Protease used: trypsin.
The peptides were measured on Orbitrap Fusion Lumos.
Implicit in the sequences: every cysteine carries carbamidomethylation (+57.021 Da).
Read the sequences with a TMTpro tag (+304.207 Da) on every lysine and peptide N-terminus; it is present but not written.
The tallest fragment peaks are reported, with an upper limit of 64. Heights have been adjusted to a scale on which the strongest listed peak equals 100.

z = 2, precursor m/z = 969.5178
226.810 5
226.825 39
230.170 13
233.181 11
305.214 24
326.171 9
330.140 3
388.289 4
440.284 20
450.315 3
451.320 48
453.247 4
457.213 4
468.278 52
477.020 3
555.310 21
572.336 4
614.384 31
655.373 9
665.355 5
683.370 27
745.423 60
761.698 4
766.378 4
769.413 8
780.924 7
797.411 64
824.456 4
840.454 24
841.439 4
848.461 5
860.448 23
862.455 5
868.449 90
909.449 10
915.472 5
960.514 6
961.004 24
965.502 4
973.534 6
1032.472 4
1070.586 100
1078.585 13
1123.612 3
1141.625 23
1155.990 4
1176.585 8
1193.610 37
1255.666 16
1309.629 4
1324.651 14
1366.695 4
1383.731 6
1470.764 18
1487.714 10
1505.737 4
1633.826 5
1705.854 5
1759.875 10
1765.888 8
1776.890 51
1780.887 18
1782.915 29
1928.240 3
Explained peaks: y(6) at 1070.586, b(5) at 868.449, b(4) at 797.411, y(3) at 745.423, b(1) at 468.278, y(1) at 451.320, b(8) at 1193.610, y(2) at 614.384, b(3) at 683.370, precursor-NH3(2+) at 961.004, cleaved tag at 305.214, a(5) at 840.454, y(7) at 1141.625, y(4) at 860.448, b(2) at 555.310, a(1) at 440.284, y(10) at 1470.764, y(8) at 1255.666, b(9) at 1324.651, b(7) at 1078.585, b(10) at 1487.714, a(3) at 655.373, PLD internal at 326.171, a(4) at 769.413, b(8)-NH3 at 1176.585, y(9) at 1383.731, y(5) at 973.534, precursor-H2O(2+) at 960.514, b(3)-H2O at 665.355, b(6) at 965.502, y(9)-NH3 at 1366.695, PLDM internal at 457.213, y(7)-H2O at 1123.612, SQN internal at 330.140
Shortlist:
#1 YSQNAPLDMYK	99%
Modifications: only the fixed ones | Mass error: -0.2 ppm | Share of listed intensity explained: 75% | Residues the ladder does not order: none